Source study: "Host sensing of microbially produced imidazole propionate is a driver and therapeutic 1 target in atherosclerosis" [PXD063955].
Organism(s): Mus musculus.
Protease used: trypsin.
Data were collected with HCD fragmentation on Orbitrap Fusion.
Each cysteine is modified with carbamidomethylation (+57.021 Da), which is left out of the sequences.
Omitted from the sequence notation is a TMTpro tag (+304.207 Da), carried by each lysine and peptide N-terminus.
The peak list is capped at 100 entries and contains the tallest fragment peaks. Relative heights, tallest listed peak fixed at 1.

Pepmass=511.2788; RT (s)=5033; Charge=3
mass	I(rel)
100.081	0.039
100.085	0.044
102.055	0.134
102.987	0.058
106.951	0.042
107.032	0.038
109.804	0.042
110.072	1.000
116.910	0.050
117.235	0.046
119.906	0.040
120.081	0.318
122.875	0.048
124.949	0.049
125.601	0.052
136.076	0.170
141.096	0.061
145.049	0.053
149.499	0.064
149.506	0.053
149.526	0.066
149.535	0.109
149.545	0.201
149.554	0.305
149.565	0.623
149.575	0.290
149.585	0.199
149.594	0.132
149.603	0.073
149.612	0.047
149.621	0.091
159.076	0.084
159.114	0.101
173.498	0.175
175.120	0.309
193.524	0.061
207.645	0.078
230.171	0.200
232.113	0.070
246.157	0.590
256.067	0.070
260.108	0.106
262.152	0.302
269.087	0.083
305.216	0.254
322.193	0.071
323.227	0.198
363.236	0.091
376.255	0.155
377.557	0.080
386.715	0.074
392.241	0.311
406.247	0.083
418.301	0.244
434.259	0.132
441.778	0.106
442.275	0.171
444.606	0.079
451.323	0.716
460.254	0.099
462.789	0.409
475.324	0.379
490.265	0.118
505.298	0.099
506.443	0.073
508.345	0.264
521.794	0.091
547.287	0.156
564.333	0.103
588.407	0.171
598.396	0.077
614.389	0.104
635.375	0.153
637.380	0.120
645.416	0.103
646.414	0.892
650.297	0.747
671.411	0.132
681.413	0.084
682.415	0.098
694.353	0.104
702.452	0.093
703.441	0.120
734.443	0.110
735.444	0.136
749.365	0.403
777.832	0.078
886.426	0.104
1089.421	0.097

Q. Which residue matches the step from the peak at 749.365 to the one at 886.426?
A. The gap comes to 137.061. The residue that fits is histidine (H), residue mass 137.059.

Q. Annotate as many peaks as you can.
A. [(175.120, "y1 +R"), (262.152, "y2 +S"), (490.265, "y4 +VE"), (650.297, "y5 +C"), (749.365, "y6 +V"), (886.426, "y7 +H"), (418.301, "b1 +L"), (646.414, "b3 +LD"), (392.241, "b4 2+ +H"), (441.778, "b5 2+ +V"), (521.794, "b6 2+ +C"), (102.055, "E immonium"), (110.072, "H immonium"), (305.216, "intact tag")]

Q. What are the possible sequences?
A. LLDHVCVESR [very high, 99%]
Another precursor seems to contribute: GTTAVLTEK (3+, m/z 509.98): y1 451.323, b3 564.333, b4 635.375, y3 681.413, b5 734.443